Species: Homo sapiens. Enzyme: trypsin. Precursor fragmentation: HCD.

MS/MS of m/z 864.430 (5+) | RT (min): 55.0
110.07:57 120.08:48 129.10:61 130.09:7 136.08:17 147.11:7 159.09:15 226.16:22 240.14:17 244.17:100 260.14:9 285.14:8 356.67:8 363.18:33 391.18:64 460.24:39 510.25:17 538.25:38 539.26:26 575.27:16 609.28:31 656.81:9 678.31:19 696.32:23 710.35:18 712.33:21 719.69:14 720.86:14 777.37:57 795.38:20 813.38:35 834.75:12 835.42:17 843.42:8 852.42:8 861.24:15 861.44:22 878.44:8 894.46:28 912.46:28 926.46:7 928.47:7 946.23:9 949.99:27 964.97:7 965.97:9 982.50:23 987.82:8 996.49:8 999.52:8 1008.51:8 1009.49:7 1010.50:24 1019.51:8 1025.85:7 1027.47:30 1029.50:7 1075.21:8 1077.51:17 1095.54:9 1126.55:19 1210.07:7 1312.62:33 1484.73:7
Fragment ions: y1 +K (147.11), y2 +P (244.17), y4 +SE (460.24), y5 +D (575.27), y6 +H (712.33), y6^2+ (356.67), y7 +T (813.38), y8 +V (912.46), y9 +D (1027.47), y10 +V (1126.55), y12 +GE (1312.62), y12^2+ (656.81), y13^2+ +K (720.86), y17^2+ (949.99), y18^2+ +V (999.52), y25^3+ (987.82), b9 (1010.50), y1-18 (129.10), y1-17 (130.09), y2-18 (226.16), y7-18 (795.38), y14-18^2+ (777.37), internal MK (260.14), internal HF (285.14), H immonium (110.07), F immonium (120.08), Y immonium (136.08)
Ranked matches:
#1 [+42.0106]-NVHFASVVNSFIEKENYHYVTILMKGEVDVTHDSEPK	90%
Modified residues: acetylation on the N-terminus | Calculated monoisotopic mass: 4317.1052 Da | Explained intensity: 55% | Protein match: Nucleotide triphosphate diphosphatase NUDT15 (NUDT15, Q9NV35) | Protein positions: 74-110 | Taxon: Homo sapiens | Precursor neutral mass: 4317.114 Da